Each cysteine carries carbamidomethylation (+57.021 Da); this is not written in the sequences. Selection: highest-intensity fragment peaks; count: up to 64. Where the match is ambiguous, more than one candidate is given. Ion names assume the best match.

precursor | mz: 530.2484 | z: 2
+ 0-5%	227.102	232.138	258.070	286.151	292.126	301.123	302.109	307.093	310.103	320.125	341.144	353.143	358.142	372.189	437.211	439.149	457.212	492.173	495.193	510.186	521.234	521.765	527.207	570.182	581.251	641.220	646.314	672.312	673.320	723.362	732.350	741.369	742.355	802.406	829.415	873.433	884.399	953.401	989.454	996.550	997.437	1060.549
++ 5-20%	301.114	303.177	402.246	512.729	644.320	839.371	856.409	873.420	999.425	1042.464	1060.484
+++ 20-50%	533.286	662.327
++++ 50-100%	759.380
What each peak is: 227.102 (internal-PE) | 232.138 (y2) | 286.151 (y3-NH3) | 301.114 (b3) | 303.177 (y3) | 341.144 (internal-NPE) | 358.142 (internal-PEM) | 402.246 (y4) | 437.211 (y8++) | 457.212 (internal-PEMV) | 510.186 (b5-NH3) | 527.207 (b5) | 533.286 (y5) | 641.220 (b6-NH3) | 644.320 (y6-H2O) | 662.327 (y6) | 741.369 (y7-H2O) | 742.355 (y7-NH3) | 759.380 (y7) | 873.420 (y8)
Match: ADNPEMVAGR 0.99
PTMs: none | Molecular formula: C42H70N14O16S | Bonds covered: 7 of 9 | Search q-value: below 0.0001 | Observed mass: 1058.482 Da | Order taken from the database: A1-D2, G9-R10

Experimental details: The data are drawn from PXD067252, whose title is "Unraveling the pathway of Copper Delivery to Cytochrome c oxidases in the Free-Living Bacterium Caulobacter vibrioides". The sample analysed here came from Caulobacter vibrioides NA1000. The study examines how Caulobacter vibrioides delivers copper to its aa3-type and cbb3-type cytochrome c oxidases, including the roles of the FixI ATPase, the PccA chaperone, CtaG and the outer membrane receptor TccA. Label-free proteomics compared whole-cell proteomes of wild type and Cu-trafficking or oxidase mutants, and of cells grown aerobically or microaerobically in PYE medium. The sample: strain: NA1000; material: whole cells. The peptides come from proteins digested with trypsin. Instrument = timsTOF Pro.